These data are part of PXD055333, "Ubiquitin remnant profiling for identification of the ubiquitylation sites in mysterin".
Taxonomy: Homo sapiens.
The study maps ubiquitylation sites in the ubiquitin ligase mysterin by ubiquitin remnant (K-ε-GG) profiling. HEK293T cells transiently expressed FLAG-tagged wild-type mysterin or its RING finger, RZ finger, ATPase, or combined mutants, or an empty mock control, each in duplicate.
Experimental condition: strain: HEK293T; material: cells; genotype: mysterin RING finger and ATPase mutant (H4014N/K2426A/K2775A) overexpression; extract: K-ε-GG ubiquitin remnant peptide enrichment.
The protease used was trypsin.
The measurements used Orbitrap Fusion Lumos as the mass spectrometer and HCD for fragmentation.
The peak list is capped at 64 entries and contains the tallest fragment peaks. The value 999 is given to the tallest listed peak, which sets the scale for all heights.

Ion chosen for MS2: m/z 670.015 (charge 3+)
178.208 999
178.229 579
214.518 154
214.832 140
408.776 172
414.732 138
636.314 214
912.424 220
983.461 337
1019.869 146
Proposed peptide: SNGAIQK[GG]IVAFENAFER [60%]
Observed mass: 2007.023 Da
Peaks accounted for:
178.208 999 ?
178.229 579 ?
214.518 154 ?
214.832 140 ?
408.776 172 ?
414.732 138 ?
636.314 214 y5
912.424 220 y7
983.461 337 y8
1019.869 146 ?